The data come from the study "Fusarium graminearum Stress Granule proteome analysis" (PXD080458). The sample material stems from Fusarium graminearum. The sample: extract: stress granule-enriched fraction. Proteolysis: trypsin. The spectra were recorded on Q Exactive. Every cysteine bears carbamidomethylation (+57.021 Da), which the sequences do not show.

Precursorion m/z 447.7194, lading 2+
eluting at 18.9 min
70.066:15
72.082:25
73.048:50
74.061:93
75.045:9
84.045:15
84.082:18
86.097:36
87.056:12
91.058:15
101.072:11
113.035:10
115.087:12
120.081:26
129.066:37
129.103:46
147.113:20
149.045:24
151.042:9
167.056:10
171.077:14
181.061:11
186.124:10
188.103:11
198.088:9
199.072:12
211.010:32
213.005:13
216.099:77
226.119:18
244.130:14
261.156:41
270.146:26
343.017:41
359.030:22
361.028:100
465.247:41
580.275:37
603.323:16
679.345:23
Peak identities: 147.113 (y1+ +K), 261.156 (y2+ +N), 465.247 (y4+ +GF), 580.275 (y5+ +D), 679.345 (y6+ +V), 216.099 (b2+ +TN), 129.103 (y1-H2O+), 244.130 (y2-NH3+), 198.088 (b2-H2O+), 199.072 (b2-NH3+), 74.061 (a1+), 188.103 (a2+), 72.082 (imm. V), 84.082 (imm. K-NH3), 87.056 (imm. N), 120.081 (imm. F)
Candidate: TNVDGFNK
Posterior probability: 99%
Also possible: none in contention
PTMs: none
Molecular formula: C38H59N11O14
Monoisotopic mass: 893.4243 Da
Precursor error: -0.1 ppm
Matched intensity: 48%
Bond coverage: 5 of 7
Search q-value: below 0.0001
Observed mass: 893.424 Da